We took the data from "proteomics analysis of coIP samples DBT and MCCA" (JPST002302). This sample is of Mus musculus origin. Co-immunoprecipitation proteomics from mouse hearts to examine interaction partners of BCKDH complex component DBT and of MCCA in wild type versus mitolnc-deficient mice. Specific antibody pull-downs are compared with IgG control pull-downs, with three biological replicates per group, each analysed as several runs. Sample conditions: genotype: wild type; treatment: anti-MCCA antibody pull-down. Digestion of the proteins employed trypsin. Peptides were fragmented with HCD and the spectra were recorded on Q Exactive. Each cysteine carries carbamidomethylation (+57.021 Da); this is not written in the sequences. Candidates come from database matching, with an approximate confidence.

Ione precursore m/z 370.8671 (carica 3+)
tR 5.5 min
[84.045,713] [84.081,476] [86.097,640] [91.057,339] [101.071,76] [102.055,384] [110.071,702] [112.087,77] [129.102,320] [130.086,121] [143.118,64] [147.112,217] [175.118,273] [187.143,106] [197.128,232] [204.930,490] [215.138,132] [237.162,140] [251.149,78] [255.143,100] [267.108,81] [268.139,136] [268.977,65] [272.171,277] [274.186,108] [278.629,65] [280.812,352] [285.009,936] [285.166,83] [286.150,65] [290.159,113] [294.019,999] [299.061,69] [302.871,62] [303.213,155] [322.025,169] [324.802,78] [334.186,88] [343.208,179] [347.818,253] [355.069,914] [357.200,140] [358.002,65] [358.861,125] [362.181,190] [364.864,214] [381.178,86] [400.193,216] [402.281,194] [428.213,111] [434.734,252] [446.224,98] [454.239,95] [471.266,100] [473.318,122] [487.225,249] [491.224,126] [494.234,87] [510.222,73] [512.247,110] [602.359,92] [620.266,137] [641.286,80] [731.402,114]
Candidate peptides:
#1 ELHEEAVRK (99%)
Modified residues: none
Formula: C47H79N15O16
Share of listed intensity explained: 41%
Backbone bonds with an ion: 7 of 8
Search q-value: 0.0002
Precursor neutral mass: 1109.579 Da
Residues the ladder does not order: E1-L2
Assignments: 147.112 (y1); 303.213 (y2); 402.281 (y3); 473.318 (y4); 237.162 (y4 2+); 602.359 (y5); 731.402 (y6); 434.734 (y7 2+); 290.159 (y7 3+); 129.102 (y1-H2O); 130.086 (y1-NH3); 357.200 (y6-H2O 2+); 362.181 (b3-H2O); 491.224 (b4-H2O); 620.266 (b5-H2O); 102.055 (a1); 215.138 (a2); 364.864 (prec-H2O 3+); 84.045 (Imm-E-H2O); 84.081 (Imm-K-NH3); 86.097 (Imm-L/I); 110.071 (Imm-H); 112.087 (Imm-R-NH3)
Looks chimeric with: RQDSLESM[Oxidation]K (3+, m/z 370.51): 285.166 (b2); 381.178 (y3); 400.193 (b3); 487.225 (b4); 510.222 (y4)